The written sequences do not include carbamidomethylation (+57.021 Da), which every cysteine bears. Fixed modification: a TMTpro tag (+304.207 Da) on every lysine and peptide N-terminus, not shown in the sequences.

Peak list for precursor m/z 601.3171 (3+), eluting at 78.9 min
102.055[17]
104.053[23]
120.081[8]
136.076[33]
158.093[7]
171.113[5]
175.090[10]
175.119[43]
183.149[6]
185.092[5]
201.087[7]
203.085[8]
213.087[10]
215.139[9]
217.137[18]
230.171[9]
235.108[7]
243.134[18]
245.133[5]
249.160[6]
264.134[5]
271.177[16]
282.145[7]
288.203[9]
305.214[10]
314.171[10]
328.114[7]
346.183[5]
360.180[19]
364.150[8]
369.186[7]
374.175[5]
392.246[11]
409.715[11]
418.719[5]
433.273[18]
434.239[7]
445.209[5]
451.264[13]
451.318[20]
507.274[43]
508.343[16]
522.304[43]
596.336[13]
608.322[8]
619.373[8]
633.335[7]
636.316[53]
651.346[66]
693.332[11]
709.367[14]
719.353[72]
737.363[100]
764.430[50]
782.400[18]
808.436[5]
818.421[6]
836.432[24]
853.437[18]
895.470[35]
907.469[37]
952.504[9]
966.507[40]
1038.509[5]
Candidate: SDETVAMIEAYLR
Estimated confidence: 99%
Mods: only the fixed ones | Monoisotopic mass: 1800.9252 Da | Precursor error: +2.3 ppm | Cleavages seen: 12 of 12 | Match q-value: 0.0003 | Order not fixed by the main ion series: none
Fragment matches: 737.36 [b_4]; 719.35 [b_4-H2O]; 651.35 [y_5]; 636.32 [b_3]; 764.43 [y_6]; 507.27 [b_2]; 522.30 [y_4]; 175.12 [y_1]; 966.51 [y_8]; 907.47 [b_6]; 895.47 [y_7]; 136.08 [immonium Y]; 836.43 [b_5]; 104.05 [immonium M]; 243.13 [int. IE]; 217.14 [int. MI-CO]; 102.06 [immonium E]; 271.18 [y_2-NH3]; 709.37 [a_4]; 451.26 [y_3]; 392.25 [b_1]; 305.21 [whole tag]; 175.09 [int. AM-CO]; 314.17 [int. IEA]; 288.20 [y_2]; 215.14 [int. IE-CO]; 364.15 [int. EAY]; 203.09 [int. AM]; 608.32 [a_3]; 633.34 [y_5-H2O]; 158.09 [y_1-NH3]; 434.24 [y_3-NH3]; 201.09 [int. EA]; 235.11 [int. AY]; 818.42 [b_5-H2O]; 808.44 [a_5]; 245.13 [int. MI]; 445.21 [int. AMIE]; 374.18 [int. MIE]; 1038.51 [b_7]; 171.11 [int. VA]

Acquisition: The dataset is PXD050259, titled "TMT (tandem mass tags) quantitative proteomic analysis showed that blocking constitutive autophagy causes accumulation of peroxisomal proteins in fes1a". The sample under study is from Arabidopsis thaliana. The sample: material: seedlings; medium: MS solid medium. The digestion used trypsin. These are HCD spectra acquired on Q Exactive HF.